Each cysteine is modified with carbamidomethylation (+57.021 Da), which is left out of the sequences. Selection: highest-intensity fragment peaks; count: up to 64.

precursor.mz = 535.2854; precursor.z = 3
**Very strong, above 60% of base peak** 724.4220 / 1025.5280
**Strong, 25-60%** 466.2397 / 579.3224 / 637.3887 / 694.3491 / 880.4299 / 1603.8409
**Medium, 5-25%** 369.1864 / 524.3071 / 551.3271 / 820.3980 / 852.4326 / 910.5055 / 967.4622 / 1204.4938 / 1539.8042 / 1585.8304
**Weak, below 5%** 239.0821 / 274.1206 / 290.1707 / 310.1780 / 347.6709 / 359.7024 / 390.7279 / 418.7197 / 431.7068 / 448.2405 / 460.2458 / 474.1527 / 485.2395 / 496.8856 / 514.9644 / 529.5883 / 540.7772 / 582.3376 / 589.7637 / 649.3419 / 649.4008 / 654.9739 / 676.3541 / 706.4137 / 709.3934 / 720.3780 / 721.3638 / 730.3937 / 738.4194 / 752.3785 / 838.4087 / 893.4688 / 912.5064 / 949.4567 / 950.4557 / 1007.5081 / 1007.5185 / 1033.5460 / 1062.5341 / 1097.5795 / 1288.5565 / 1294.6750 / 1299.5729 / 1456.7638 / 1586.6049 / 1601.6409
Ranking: {"RPDPIDWSLK[+86.0368]YK": "very likely, 90%"}
PTMs: hydroxyisobutyrylation on K10
Calculated monoisotopic mass: 1602.8406 Da
Precursor mass error: -3.9 ppm
Intensity explained: 81%
Backbone bonds with an ion: 8 of 11
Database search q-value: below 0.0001
Species: Mus musculus
Neutral mass: 1602.834 Da
Marked peaks: 310.18 [y2], 524.31 [y3], 637.39 [y4], 724.42 [y5], 910.51 [y6], 1025.53 [y7], 369.19 [b3], 466.24 [b4], 579.32 [b5], 694.35 [b6], 880.43 [b7], 967.46 [b8], 540.78 [b9^2+], 1294.68 [b10], 706.41 [y5-H2O], 893.47 [y6-NH3], 1007.52 [y7-H2O], 431.71 [b7-H2O^2+], 949.46 [b8-H2O], 1062.53 [b9-H2O], 551.33 [a5], 852.43 [a7], 1603.84 [parent], 274.12 [internal-WS], 950.46 [b8-H2O iso1]

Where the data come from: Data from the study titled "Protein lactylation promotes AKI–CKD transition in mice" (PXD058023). The sample under study is from Mus musculus. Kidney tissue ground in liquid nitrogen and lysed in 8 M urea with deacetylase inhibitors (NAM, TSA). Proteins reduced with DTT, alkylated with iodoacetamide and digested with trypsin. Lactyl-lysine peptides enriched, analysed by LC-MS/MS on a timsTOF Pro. Sample conditions: material: kidney. Enzymatic digestion was performed using trypsin. The data come from timsTOF Pro. The peak lists were processed by MaxQuant, which moves fragments of known charge to their 1+ m/z.